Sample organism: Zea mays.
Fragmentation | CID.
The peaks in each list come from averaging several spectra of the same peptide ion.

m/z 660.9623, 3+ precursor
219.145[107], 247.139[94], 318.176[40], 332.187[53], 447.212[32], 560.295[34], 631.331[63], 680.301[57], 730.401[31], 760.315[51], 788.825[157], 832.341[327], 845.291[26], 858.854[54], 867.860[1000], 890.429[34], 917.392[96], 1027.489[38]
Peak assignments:
332.19,y4
447.21,y5
560.30,y6
631.33,y7
730.40,y8
890.43,y9
1027.49,y10
680.30,y13(2+)
760.32,y14(2+)
788.83,y15(2+)
832.34,y16(2+)
867.86,y17(2+)
917.39,y18(2+)
247.14,b2
318.18,b3
858.85,y17-H2O(2+)
219.15,a2
Suggested sequence: FVASGC(+57.02)TAC(+57.02)HC(+57.02)VALDAGGK
Probability: 99%
Mods: carbamidomethylation on C6, carbamidomethylation on C9 and carbamidomethylation on C11
Elemental formula: C81H129N25O27S3
Bond coverage: 13 of 18
Order not shown by the fragments: T7-C9, A16-K19